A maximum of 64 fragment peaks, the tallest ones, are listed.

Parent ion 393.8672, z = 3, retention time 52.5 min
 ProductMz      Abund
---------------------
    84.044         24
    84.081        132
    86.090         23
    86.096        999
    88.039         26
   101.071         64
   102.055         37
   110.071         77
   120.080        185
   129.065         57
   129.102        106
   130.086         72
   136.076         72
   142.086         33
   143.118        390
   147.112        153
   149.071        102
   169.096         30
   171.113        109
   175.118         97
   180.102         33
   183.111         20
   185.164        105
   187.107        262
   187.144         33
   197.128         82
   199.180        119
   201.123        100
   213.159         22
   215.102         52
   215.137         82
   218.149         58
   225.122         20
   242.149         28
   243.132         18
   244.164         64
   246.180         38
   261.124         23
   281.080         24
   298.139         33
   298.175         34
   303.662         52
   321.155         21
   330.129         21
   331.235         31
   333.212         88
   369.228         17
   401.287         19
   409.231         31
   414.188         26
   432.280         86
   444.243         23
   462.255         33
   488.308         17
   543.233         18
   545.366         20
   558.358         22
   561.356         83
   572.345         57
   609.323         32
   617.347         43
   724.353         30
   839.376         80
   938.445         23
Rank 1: AGLVDDFEK(+58.01)K - 0.75
Observed mass: 1178.580 Da
Fragment annotation:
E-18 immonium	84.044
K-17 immonium	84.081
L/I immonium	86.096
D immonium	88.039
a(2)	101.071
E immonium	102.055
F immonium	120.080
b(2)	129.065
y(1)-18	129.102
y(1)-17	130.086
y(1)	147.112
b(3)	242.149
int. VDD	330.129
y(2)	333.212
y(3)-18	444.243
y(3)	462.255
y(4)	609.323
y(5)	724.353
y(6)	839.376
y(7)	938.445

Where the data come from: The study covers Caenorhabditis elegans and Homo sapiens. enzyme=trypsin. Recorded with HCD fragmentation (instrument: Q Exactive HF).